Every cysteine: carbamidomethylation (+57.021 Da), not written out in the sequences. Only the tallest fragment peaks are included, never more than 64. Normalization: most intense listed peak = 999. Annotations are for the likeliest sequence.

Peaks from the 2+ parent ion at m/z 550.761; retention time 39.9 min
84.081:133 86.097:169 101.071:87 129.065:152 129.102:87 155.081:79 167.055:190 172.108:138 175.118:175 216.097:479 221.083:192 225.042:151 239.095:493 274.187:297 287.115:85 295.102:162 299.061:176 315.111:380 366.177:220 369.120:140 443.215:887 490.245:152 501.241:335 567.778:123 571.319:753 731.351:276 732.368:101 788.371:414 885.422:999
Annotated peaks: [(155.081, "internal PG"), (175.118, "y1+"), (216.097, "b2+"), (274.187, "y2+"), (315.111, "internal PGC"), (366.177, "y6++"), (443.215, "y8++"), (571.319, "y5+"), (731.351, "y6+"), (788.371, "y7+"), (885.422, "y8+")]
Assignment: TNPGCPAEVR, 99%
PTMs: only the fixed ones; Chemical formula: C44H73N15O16S; Theoretical neutral mass: 1099.5080 Da; Intensity explained: 62%; Cleavages seen: 6 of 9; Protein's organism: Homo sapiens; Neutral mass: 1099.507 Da; Order not shown by the fragments: T1-N2, P6-E8

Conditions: Species: Homo sapiens. Experimental condition: strain: MiaPaCa-2; material: cell lysate immunoprecipitate; genotype: Flag-NUPR1 overexpression; treatment: control (complete DMEM); time: 24 h; extract: anti-Flag immunoprecipitation. The proteins underwent trypsin digestion. Note that the data were acquired on Q Exactive Plus with HCD fragmentation.